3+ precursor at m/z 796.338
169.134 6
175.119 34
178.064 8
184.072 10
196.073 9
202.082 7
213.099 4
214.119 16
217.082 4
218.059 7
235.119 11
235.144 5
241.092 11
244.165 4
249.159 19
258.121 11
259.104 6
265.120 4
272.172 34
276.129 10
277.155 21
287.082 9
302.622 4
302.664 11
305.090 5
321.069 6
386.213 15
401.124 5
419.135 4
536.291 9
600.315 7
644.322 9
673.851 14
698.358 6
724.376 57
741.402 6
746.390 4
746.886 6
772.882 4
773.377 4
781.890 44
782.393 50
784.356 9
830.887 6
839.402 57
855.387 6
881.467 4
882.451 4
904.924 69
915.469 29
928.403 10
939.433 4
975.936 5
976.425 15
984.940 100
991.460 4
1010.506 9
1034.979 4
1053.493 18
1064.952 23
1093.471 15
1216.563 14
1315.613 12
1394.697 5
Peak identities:
y1 +R 175.119
y7 915.469
y8^2 +R 536.291
y9^2 +Q 600.315
y10^2 +F 673.851
y11^2 +T 724.376
y12^2 +D 781.890
y13^2 +D 839.402
y14^2 +M 904.924
y15^2 +C(cam) 984.940
y16^2 +C(cam) 1064.952
y17^2 +G 1093.471
b3 +GGS 202.082
b4 +G 259.104
b5 +C(cam) 419.135
y12-H2O^2 772.882
y12-NH3^2 773.377
y13-NH3^2 830.887
y15-H2O^2 975.936
y15-NH3^2 976.425
b3-H2O 184.072
b4-H2O 241.092
b5-H2O 401.124
int(DT) 217.082
int(GC(cam)) 218.059
int(SGC(cam)-H2O) 287.082
int(SGC(cam)) 305.090
int(C(cam)C(cam)) 321.069
y12^2 iso1 782.393
Possible peptides:
  GGSGC(cam)C(cam)MDDTFQRPSQLWER [99%]
PTMs: carbamidomethylation on C5 and carbamidomethylation on C6
Calculated monoisotopic mass: 2385.9889 Da
Matched intensity: 65%
Cleavages seen: 12 of 19
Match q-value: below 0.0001
Protein match: Armadillo type fold (EmuJ_000222600, A0A087W110)
Location: 529-548

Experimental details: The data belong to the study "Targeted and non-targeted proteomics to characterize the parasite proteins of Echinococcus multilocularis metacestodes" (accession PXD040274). The sample comes from Echinococcus multilocularis. Experimental condition: material: metacestode vesicle tissue; method: nanoLC C18, Q Exactive, data-dependent label-free. Protease used: trypsin. Frag. method: HCD.